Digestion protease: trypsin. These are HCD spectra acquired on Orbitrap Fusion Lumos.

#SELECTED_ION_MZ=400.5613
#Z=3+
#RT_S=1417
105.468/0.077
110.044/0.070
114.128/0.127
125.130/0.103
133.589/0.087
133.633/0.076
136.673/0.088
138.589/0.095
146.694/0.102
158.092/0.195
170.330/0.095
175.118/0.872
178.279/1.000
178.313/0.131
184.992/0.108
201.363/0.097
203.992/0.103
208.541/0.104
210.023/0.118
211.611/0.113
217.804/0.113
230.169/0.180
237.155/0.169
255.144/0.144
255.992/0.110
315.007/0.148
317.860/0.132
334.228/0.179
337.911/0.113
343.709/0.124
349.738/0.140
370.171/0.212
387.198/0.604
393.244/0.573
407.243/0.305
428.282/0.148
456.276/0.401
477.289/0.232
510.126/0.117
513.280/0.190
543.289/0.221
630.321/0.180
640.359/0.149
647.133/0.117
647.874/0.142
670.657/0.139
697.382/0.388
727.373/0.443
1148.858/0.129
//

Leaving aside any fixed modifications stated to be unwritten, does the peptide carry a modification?
Yes. Modification list: a TMT 6/10/11-plex tag on the N-terminus.

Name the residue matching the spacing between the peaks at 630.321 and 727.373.
The observed gap, 97.052, agrees with the residue mass of proline (P), 97.053.

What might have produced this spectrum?
1. (tmt)-SRPSGVPDR 0.99

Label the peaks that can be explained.
y1: 175.118
y3: 387.198
y7: 727.373
b2-17: 456.276
b5-17: 697.382
b6^2: 407.243
y5: 543.289
y3-17: 370.171
y1-17: 158.092
b8^2: 513.280
cleaved tag: 230.169
y6: 630.321
b2^2: 237.155
b4-17: 640.359